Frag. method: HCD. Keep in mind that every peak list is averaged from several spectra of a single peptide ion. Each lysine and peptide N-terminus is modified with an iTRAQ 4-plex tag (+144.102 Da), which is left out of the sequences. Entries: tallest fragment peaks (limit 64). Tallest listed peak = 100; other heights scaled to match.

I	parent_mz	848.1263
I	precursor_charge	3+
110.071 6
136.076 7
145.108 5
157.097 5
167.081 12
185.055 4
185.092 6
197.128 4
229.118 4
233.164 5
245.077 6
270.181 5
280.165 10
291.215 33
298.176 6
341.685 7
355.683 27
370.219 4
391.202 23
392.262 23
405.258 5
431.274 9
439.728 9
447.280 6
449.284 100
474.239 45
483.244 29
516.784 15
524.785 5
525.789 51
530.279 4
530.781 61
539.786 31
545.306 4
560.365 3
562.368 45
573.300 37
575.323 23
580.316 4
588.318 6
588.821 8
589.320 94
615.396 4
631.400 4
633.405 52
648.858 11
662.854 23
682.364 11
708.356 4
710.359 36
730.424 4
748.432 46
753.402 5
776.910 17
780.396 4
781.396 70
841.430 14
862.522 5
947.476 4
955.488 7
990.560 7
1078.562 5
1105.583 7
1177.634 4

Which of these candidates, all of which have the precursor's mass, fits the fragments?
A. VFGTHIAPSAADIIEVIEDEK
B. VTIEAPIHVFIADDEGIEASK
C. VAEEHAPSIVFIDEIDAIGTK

C, i.e. VAEEHAPSIVFIDEIDAIGTK. Per candidate, the matched b and y ions number 1 for A, 3 for B and 23 for C.

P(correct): 99%
Fragment assignments: 110.071 -> imm H, 145.108 -> whole tag, 157.097 -> int PS-CO, 167.081 -> int PS-H2O, 185.092 -> int PS, 229.118 -> int ID, 245.077 -> int DE, 280.165 -> int PSI-H2O, 291.215 -> y1, 298.176 -> int PSI, 355.683 -> b5++, 391.202 -> b6++, 392.262 -> y2, 431.274 -> y3-H2O, 439.728 -> b7++, 449.284 -> y3, 474.239 -> b8-H2O++, 483.244 -> b8++, 530.781 -> b9-H2O++, 539.786 -> b9++, 545.306 -> a4, 562.368 -> y4, 573.300 -> b4, 580.316 -> b10-H2O++, 589.320 -> b10++, 615.396 -> y5-H2O, 633.405 -> y5, 662.854 -> b11++, 682.364 -> a5, 710.359 -> b5, 730.424 -> y6-H2O, 748.432 -> y6, 753.402 -> a6, 776.910 -> b13++, 781.396 -> b6, 841.430 -> b14++, 947.476 -> b8-H2O, 955.488 -> b16++, 990.560 -> y8, 1078.562 -> b9, 1105.583 -> y9, 1177.634 -> b10